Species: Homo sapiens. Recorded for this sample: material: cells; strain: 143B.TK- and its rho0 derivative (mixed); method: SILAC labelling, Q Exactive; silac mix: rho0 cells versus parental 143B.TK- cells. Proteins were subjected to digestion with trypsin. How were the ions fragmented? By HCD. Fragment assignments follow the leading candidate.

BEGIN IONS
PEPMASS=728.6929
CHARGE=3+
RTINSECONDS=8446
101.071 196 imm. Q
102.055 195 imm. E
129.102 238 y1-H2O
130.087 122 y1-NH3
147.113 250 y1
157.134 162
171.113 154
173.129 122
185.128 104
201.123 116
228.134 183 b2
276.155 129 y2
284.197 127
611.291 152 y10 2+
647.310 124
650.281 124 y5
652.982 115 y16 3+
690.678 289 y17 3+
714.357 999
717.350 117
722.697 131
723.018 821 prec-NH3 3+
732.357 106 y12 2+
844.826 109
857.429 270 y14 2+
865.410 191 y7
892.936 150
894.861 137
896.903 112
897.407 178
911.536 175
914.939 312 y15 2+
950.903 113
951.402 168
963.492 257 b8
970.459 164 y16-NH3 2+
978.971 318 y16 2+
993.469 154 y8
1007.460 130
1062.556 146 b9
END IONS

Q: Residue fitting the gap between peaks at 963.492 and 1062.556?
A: The step is 99.064; valine (V) has residue mass 99.068 and matches it.

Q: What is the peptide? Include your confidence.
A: [+43.0058]-AIQDHLLEVEQSKDQMEK
Est. probability: 99%